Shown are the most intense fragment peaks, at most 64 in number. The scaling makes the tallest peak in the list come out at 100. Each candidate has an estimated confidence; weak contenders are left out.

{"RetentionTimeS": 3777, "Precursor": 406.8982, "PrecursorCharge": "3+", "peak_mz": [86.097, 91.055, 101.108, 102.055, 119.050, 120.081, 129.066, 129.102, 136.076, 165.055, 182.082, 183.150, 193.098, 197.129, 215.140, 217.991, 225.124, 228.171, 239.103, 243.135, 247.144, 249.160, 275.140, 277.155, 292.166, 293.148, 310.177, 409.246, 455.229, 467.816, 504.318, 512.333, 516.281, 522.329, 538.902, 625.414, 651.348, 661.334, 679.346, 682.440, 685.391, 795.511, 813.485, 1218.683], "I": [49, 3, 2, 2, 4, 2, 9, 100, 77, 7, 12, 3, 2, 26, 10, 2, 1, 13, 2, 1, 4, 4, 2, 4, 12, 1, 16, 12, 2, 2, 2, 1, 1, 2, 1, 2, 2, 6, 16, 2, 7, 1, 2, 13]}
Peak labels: 182.082 y1 +Y, 310.177 y2 +K, 409.246 y3 +V, 522.329 y4 +I, 685.391 y5 +Y, 813.485 y6 +K, 243.135 b2 +EI, 292.166 y2-H2O, 293.148 y2-NH3, 504.318 y4-H2O, 225.124 b2-H2O, 516.281 b4-H2O, 679.346 b5-H2O, 102.055 a1, 215.140 a2, 1218.683 precursor, 228.171 internal VK, 249.160 internal IY-CO, 277.155 internal IY, 455.229 internal YKY, 86.097 Imm-L/I, 101.108 Imm-K, 136.076 Imm-Y
Rank 1: EIYKYIVKY [secure, 99%]
Mods: none
Calculated mass: 1217.6696 Da
Explained intensity: 59%
Backbone bonds with an ion: 7 of 8
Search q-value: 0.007
From protein: Plexin-C1 (PLXNC1, O60486)
Species: Homo sapiens
Measured neutral mass: 1217.673 Da
Residues the ladder does not order: E1-I2

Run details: The sample is from Homo sapiens. Recorded for this sample: extract: MHC class I immunoprecipitated peptides. The peptides were not produced by a protease digestion step. Mass spectrometer: orbitrap.